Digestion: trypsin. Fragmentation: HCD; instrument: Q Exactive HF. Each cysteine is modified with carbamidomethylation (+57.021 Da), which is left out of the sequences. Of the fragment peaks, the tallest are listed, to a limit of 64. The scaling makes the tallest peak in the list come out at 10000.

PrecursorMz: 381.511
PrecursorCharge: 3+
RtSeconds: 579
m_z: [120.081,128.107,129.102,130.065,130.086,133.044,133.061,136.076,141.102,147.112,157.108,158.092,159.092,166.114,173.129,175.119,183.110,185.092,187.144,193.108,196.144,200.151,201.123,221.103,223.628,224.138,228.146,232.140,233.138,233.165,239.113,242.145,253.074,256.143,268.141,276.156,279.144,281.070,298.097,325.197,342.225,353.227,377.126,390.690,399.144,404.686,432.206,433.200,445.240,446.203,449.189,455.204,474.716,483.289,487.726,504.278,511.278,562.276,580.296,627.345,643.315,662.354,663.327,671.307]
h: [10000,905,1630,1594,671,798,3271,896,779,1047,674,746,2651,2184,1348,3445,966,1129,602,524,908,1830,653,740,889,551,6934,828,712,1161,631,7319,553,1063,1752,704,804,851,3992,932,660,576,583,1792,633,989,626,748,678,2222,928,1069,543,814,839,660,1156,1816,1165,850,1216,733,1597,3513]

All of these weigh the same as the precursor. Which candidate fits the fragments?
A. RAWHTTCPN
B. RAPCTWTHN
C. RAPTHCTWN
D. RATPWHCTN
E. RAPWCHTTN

The answer is E. Totals of matched b and y ions: 2 for A, 3 for B, 3 for C, 3 for D and 7 for E.

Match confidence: high, 99%
Ions assigned:
y1	133.061
b2	228.146
b3	325.197
b4	511.278
b4++	256.143
b5	671.307
b6++	404.686
y7-H2O++	449.189
b7-H2O++	446.203
a2	200.151
a5	643.315
internal-CHT	399.144
imm. C(cam)	133.044
imm. W	159.092